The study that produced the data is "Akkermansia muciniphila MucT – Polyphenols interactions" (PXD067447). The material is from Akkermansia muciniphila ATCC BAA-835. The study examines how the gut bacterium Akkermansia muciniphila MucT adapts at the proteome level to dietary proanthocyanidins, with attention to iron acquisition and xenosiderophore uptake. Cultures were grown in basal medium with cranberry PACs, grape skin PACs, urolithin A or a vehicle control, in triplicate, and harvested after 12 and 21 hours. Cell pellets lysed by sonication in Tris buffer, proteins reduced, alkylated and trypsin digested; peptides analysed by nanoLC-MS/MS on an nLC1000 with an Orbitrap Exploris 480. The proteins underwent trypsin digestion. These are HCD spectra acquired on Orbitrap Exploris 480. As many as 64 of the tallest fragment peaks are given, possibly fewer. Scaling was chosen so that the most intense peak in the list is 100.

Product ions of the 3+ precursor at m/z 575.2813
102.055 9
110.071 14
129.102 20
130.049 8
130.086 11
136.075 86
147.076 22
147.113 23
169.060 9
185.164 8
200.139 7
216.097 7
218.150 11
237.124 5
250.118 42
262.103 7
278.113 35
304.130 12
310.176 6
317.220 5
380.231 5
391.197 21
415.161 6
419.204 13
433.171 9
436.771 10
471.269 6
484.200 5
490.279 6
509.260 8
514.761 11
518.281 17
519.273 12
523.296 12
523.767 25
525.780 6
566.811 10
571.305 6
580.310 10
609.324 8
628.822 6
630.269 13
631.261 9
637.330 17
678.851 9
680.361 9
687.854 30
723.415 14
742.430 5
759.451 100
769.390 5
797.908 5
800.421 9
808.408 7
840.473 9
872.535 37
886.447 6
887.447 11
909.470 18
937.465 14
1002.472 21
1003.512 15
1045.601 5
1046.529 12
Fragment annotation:
y1 147.11
y2 218.15
y3 317.22
y5 609.32
y6 680.36
y8 909.47
y9 1046.53
y9++ 523.77
y10++ 580.31
y11++ 637.33
y12++ 687.85
y13++ 769.39
y1-H2O 129.10
y1-NH3 130.09
y2-H2O 200.14
y9-H2O++ 514.76
y10-H2O++ 571.31
y11-NH3++ 628.82
y12-H2O++ 678.85
b2-H2O 169.06
b4-H2O 433.17
a1 102.06
H immonium 110.07
Y immonium 136.08
Call: EGYTNIHTQAYEVAK
Match confidence: near certain, 99%
Modified residues: none
Elemental formula: C76H114N20O26
Matched intensity: 39%
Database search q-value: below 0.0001
Taxon: Akkermansia muciniphila
Looks chimeric with: NYLPRPVYK [z=2] - b2 278.11, y2 310.18, b3 391.20, y6 759.45, b7 840.47, y7 872.54